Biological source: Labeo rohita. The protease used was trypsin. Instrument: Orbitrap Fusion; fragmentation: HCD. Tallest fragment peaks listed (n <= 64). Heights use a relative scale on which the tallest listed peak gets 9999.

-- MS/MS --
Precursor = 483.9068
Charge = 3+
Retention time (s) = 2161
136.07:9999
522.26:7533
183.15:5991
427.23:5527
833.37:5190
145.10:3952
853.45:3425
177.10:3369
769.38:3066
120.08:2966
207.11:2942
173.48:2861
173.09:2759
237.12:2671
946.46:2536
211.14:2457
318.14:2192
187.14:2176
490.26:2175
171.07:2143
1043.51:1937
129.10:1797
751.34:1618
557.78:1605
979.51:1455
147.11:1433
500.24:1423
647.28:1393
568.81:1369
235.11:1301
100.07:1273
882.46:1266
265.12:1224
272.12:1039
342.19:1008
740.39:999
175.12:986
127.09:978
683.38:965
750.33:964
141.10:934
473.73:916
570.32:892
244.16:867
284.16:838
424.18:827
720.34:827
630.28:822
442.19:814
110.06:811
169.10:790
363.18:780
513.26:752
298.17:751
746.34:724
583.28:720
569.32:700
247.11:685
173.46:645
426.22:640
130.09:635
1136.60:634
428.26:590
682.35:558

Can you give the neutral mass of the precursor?
It comes to 1448.699 Da, via (m/z − 1.00728) × 3.

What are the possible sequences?
- ATYAPLSVM(ox)HSEK [99%]

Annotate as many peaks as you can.
129.10 y1-H2O
130.09 y1-NH3
136.07 imm(Y)
145.10 a2
147.11 y1
173.09 b2
298.17 internal PLS
318.14 b3-H2O
363.18 y3
473.73 y8++
490.26 y9-CH4SO++
500.24 y4
513.26 y9-H2O++
522.26 y9++
557.78 y10++
583.28 y5-CH4SO
647.28 y5
682.35 y6-CH4SO
746.34 y6
769.38 y7-CH4SO
833.37 y7
882.46 y8-CH4SO
946.46 y8
979.51 y9-CH4SO
1043.51 y9

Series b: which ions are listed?
b2.

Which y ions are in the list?
y1, y3, y4, y5, y6, y7, y8, y9 and y10.